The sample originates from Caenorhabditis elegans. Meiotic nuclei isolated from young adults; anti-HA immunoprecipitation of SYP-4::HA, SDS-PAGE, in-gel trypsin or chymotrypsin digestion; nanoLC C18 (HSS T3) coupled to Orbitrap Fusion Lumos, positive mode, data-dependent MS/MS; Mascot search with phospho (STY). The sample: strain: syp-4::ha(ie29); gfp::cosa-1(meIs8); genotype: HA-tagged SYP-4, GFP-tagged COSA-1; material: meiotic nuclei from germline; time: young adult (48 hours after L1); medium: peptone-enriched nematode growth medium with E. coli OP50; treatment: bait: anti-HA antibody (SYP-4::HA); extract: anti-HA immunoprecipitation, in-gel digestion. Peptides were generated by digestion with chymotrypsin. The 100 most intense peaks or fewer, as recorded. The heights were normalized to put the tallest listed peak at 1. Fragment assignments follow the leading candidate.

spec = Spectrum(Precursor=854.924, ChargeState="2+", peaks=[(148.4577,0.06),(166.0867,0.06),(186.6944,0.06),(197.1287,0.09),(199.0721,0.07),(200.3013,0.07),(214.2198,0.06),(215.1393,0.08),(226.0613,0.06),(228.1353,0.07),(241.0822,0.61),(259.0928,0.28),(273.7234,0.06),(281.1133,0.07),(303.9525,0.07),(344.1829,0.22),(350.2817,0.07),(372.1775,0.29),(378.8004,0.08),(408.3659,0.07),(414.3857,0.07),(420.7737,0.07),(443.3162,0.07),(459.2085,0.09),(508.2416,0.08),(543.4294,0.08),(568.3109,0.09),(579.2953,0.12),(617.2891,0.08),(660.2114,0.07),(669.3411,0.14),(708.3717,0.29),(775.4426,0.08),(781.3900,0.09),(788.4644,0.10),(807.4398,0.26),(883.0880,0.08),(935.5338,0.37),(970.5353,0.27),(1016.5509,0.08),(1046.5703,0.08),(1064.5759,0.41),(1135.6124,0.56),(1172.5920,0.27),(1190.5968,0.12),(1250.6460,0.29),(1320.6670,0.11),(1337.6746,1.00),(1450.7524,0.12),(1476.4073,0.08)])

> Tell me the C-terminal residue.
Phenylalanine (F).

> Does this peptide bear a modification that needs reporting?
Yes. To report: acetylation on the N-terminus.

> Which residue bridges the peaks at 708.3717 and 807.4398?
The step is 99.0681; valine (V) has residue mass 99.0684 and matches it.

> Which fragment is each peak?
166.0867,y1
241.0822,b2-H2O
259.0928,b2
281.1133,y2
344.1829,a3
372.1775,b3
459.2085,b4
568.3109,y10²⁺
579.2953,b10²⁺
669.3411,y12²⁺
708.3717,y6
807.4398,y7
935.5338,y8
1046.5703,y9-H2O
1064.5759,y9
1135.6124,y10
1250.6460,y11
1337.6746,y12
1450.7524,y13

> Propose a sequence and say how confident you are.
[Acetyl]-SEISDAEKVRIASDF (prob. 99%)

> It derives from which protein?
F-actin-capping protein subunit alpha (cap-1, P34685), residues 2 to 16.